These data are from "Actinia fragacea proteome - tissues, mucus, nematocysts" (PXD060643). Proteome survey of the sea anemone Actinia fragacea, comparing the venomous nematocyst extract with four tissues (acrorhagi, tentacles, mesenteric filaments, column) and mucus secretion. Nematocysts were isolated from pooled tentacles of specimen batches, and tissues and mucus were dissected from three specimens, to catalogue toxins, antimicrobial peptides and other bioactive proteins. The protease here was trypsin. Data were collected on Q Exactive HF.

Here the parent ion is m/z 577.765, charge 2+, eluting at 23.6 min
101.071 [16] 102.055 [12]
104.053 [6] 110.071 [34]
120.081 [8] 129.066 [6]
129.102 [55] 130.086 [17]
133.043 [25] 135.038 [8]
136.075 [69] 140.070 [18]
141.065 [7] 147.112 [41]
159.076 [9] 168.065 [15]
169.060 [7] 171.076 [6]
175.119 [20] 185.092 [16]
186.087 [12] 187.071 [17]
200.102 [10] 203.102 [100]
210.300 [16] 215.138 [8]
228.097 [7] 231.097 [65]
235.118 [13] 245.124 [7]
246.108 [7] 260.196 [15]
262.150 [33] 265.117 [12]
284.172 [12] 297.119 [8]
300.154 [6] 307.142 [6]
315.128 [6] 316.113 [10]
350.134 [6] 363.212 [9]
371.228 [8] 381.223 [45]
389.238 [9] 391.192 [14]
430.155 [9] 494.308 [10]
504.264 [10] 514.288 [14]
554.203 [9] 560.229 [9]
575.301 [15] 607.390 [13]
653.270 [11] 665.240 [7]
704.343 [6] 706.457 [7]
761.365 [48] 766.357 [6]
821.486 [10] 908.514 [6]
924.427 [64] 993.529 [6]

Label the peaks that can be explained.
* 147.112 = y1
* 260.196 = y2
* 389.238 = y3
* 504.264 = y4
* 575.301 = y5
* 704.343 = y6
* 761.365 = y7
* 924.427 = y8
* 231.097 = b2
* 129.102 = y1-H2O
* 130.086 = y1-NH3
* 371.228 = y3-H2O
* 203.102 = a2
* 159.076 = internal GE-CO
* 169.060 = internal GE-H2O
* 187.071 = internal GE
* 316.113 = internal EAD
* 350.134 = internal EYG
* 102.055 = Imm-E
* 136.075 = Imm-Y

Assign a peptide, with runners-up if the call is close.
1. TEYGEADEIK - very strong, 99%
Apparently also in the isolation window: SGTSDIVLPHK [z=2] - b3 246.108, y2 284.172, y3 381.223, y4 494.308, y6 706.457, y7 821.486, y8 908.514